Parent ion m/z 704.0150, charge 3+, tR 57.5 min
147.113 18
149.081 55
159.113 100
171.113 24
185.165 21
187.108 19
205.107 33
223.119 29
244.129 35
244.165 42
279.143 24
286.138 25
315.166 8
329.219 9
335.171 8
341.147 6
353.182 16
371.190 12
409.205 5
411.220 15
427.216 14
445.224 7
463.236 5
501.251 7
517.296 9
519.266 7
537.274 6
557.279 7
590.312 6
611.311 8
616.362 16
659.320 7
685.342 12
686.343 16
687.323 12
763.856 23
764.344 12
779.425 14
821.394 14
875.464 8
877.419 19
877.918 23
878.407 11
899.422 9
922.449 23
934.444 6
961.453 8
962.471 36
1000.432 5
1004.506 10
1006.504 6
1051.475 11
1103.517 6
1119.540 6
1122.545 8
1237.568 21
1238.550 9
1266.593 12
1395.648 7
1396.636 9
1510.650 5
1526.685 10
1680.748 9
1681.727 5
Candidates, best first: {"SVGINIMEFDEMSRKEPK": 0.99}
Chemical formula: C90H148N24O30S2; Mass error: -0.1 ppm; Intensity explained: 37%; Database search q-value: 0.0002; From protein: Acyl-CoA synthetase (PF3D7_0731600, Q8I6Z1); Position in protein: 261-278; Protein's organism: Plasmodium falciparum; Measured neutral mass: 2109.023 Da; Residues the ladder does not order: S1-V2, N5-I6, M12-E16
Fragment ions: 147.113: y1; 159.113: a2; 187.108: b2; 244.129: b3; 244.165: y2; 763.856: y12++; 875.464: y7; 877.419: y14++; 877.918: y14++ M+1; 962.471: y16++; 1004.506: y8; 1119.540: y9; 1266.593: y10; 1395.648: y11; 1526.685: y12

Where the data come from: The biological source of the sample is Plasmodium falciparum 3D7. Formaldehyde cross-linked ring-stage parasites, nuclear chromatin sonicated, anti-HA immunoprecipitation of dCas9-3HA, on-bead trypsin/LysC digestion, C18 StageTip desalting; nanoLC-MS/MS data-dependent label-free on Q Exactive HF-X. Experimental condition: strain: 3D7. Peptides were produced with trypsin as the protease. Instrument used: Q Exactive HF-X. Fragmentation used: HCD.